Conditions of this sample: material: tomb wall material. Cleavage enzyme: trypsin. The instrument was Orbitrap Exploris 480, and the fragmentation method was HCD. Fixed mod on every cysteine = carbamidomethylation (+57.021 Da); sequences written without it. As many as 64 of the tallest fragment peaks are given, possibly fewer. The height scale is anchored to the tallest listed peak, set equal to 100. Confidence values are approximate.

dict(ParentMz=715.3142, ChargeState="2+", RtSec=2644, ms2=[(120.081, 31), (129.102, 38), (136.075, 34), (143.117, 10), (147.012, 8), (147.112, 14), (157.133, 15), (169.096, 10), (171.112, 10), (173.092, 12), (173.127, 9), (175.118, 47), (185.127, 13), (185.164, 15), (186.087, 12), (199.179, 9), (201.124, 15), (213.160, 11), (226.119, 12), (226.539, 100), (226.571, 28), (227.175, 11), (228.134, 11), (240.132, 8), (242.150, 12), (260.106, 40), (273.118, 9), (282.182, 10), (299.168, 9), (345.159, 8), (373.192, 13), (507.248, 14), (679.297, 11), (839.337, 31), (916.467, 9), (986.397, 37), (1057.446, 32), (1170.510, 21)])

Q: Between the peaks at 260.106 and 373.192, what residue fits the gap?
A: The two peaks differ by 113.086; this matches leucine or isoleucine (L/I), residue mass 113.084.

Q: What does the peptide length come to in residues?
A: Number of residues: 13.

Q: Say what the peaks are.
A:
- y1, 175.12
- y5, 507.25
- y7, 679.30
- y8, 839.34
- y9, 986.40
- y10, 1057.45
- y11, 1170.51
- b2, 260.11
- b3, 373.19
- internal CLA, 345.16
- F immonium, 120.08

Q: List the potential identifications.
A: VCLAFCGDGSTSR
Est. probability: 0.99
Close rivals: none

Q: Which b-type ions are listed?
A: b2 and b3.

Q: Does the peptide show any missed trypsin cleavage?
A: None present.

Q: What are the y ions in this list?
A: y1, y5, y7, y8, y9, y10 and y11.

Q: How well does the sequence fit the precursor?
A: Error +0.9 ppm vs. calculated m/z 715.3136.